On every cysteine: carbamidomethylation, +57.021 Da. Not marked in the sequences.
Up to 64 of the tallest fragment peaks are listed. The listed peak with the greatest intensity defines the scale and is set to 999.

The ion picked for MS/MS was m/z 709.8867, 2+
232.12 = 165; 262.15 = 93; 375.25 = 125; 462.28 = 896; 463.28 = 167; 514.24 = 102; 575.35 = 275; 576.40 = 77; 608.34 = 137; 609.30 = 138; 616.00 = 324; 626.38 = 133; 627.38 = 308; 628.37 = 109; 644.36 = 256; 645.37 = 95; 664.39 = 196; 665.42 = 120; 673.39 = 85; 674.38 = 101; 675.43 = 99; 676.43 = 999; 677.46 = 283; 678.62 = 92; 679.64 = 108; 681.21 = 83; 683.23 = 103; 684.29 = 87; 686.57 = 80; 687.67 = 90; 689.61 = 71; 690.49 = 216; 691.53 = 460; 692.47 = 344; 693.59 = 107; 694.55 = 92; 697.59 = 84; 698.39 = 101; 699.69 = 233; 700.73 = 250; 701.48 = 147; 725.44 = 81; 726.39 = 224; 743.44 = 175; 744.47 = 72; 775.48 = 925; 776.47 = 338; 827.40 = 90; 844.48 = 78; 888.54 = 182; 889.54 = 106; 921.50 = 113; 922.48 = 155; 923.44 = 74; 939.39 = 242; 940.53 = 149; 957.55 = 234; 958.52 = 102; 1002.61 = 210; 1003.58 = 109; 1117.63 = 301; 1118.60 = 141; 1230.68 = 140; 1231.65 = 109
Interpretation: STLDNLVTLSIDK (secure, 99%)
Elemental formula: C61H107N15O23
Precursor mass error: -5.3 ppm
Share of listed intensity explained: 60%
Bonds covered: 10 of 12
Fragment annotation: y2+ = 262.15, y3+ = 375.25, y4+ = 462.28, y4+ isotope = 463.28, b5-NH3+ = 514.24, y5+ = 575.35, y5+ isotope = 576.40, y11++ = 616.00, b6-H2O+ = 626.38, b6+ = 644.36, b6+ isotope = 645.37, y6+ = 676.43, y6+ isotope = 677.46, b7-H2O+ = 725.44, b7-NH3+ = 726.39, b7+ = 743.44, b7+ isotope = 744.47, y7+ = 775.48, y7+ isotope = 776.47, b8-NH3+ = 827.40, b8+ = 844.48, y8+ = 888.54, y8+ isotope = 889.54, b9+ = 957.55, b9+ isotope = 958.52, y9+ = 1002.61, y9+ isotope = 1003.58, y10+ = 1117.63, y10+ isotope = 1118.60, y11+ = 1230.68, y11+ isotope = 1231.65

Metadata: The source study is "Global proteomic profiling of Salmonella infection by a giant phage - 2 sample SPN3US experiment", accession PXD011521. Protein digestion was performed with trypsin. Spectra were acquired on LTQ Orbitrap Velos. Fragment m/z values are accurate only to about 0.5.